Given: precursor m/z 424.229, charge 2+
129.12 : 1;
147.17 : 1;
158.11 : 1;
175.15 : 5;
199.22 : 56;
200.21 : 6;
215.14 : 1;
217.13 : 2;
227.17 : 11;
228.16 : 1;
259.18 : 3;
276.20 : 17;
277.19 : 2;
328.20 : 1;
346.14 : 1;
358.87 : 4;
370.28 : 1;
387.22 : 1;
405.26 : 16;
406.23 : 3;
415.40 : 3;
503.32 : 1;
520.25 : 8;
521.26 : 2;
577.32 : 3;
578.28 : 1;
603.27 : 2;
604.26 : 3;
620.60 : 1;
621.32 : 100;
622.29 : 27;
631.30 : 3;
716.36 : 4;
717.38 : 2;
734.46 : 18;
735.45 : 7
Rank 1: IITDETR
Probability correct: 99%
Mods: none; Calculated mass: 846.4447 Da; Backbone bonds with an ion: 6 of 6; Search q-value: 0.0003; Observed mass: 846.443 Da; Residues whose order the peaks leave open: none
Fragment ions: 175.15 y(1)+, 199.22 a(2)+, 227.17 b(2)+, 259.18 y(2)-NH3+, 276.20 y(2)+, 358.87 y(6)-H2O++, 405.26 y(3)+, 406.23 y(3)+ iso1, 520.25 y(4)+, 521.26 y(4)+ iso1, 603.27 y(5)-H2O+, 604.26 y(5)-NH3+, 621.32 y(5)+, 622.29 y(5)+ iso1, 716.36 y(6)-H2O+, 734.46 y(6)+, 735.45 y(6)+ iso1

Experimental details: Sample conditions: organism: Ruminiclostridium cellulolyticum + Desulfovibrio vulgaris + Methanospirillum hungatei + Methanosaeta concilii; strain: H10 + Hildenborough + JF-1 + GP6; material: cells (quad-culture cell pellet); medium: modified VM medium with 10 g/L cellulose. Digestion of the proteins employed trypsin. Instrument and fragmentation method: LTQ Orbitrap Elite, HCD. The fragment scans are low resolution (about ±0.5 m/z).